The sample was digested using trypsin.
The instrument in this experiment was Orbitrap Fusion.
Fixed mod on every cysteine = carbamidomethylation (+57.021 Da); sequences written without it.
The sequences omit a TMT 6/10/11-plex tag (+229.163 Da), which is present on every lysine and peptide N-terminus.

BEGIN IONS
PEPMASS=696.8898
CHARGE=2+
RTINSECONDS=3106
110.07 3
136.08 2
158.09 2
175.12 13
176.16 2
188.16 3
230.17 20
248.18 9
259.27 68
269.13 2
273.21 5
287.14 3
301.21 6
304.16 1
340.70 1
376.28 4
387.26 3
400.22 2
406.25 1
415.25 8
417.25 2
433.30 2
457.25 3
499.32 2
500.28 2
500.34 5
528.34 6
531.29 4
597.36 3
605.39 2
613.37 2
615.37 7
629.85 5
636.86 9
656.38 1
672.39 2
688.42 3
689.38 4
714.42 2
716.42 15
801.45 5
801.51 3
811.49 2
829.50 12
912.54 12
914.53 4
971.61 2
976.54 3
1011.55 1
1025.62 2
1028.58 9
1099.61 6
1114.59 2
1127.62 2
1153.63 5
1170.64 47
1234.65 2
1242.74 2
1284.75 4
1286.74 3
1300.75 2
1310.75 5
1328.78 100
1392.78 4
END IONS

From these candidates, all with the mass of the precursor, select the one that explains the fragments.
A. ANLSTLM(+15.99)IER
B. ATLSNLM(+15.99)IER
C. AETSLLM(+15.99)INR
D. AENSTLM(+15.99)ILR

A, sequence ANLSTLM(+15.99)IER. Matched fragment ions of the b and y series: 10 for A, 7 for B, 3 for C and 2 for D.

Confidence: near certain, 99%
Interpreted peaks: 230.17 intact tag, 716.42 b5, 175.12 y1, 829.50 b6, 912.54 b7-CH4SO, 1028.58 y9-CH4SO, 415.25 b2, 615.37 b4, 528.34 b3, 301.21 b1, 273.21 a1, 500.34 a3, 801.45 y7-CH4SO, 1392.78 p, 914.53 y8-CH4SO, 688.42 a5, 801.51 a6, 597.36 b4-H2O, 976.54 b7, 287.14 y2-NH3, 387.26 a2, 1025.62 b8-CH4SO, 811.49 b6-H2O, 417.25 y3, 714.42 y6-CH4SO, 158.09 y1-NH3, 400.22 y3-NH3, 500.28 y4-CH4SO, 613.37 y5-CH4SO, 304.16 y2